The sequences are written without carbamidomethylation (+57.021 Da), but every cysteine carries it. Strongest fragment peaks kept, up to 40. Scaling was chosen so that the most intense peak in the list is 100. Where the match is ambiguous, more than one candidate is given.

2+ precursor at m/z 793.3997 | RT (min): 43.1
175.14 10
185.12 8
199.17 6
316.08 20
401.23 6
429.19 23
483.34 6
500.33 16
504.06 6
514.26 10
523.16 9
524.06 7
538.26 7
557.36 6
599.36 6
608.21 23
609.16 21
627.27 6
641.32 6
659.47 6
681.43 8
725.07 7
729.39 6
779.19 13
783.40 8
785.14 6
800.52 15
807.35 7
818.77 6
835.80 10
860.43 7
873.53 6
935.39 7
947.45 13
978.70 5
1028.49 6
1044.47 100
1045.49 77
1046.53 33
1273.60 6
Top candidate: IAEDIPSCSLPIDR - 99%
Mods: only the fixed ones | Molecular formula: C67H112N18O24S | Monoisotopic mass: 1584.7818 Da | Mass error: +1.9 ppm | Intensity explained: 51% | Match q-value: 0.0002 | Order taken from the database: I1-A2, E3-D4, C8-L10, P11-D13
Ion assignments:
175.14 10 y1
185.12 8 b2
199.17 6 ?
316.08 20 ?
401.23 6 a4
429.19 23 b4
483.34 6 y4-NH3
500.33 16 y4
504.06 6 ?
514.26 10 a5
523.16 9 y9++
524.06 7 ?
538.26 7 ?
557.36 6 ?
599.36 6 ?
608.21 23 ?
609.16 21 ?
627.27 6 ?
641.32 6 ?
659.47 6 ?
681.43 8 ?
725.07 7 ?
729.39 6 ?
779.19 13 ?
783.40 8 ?
785.14 6 ?
800.52 15 ?
807.35 7 ?
818.77 6 ?
835.80 10 ?
860.43 7 y7
873.53 6 ?
935.39 7 ?
947.45 13 y8
978.70 5 ?
1028.49 6 ?
1044.47 100 y9
1045.49 77 y9 isotope
1046.53 33 ?
1273.60 6 ?

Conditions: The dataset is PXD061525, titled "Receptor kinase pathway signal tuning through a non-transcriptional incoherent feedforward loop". Organism(s): Arabidopsis thaliana. Recorded for this sample: treatment: CLE45 peptide; material: roots; dose: 20 nM; time: 3 h treatment; extract: anti-GFP immunoprecipitate, gel lane 15-250 kDa. Proteins were proteolysed with trypsin. Which instrument? Orbitrap Fusion. Fragment masses are of low resolution, good to about 0.5 m/z.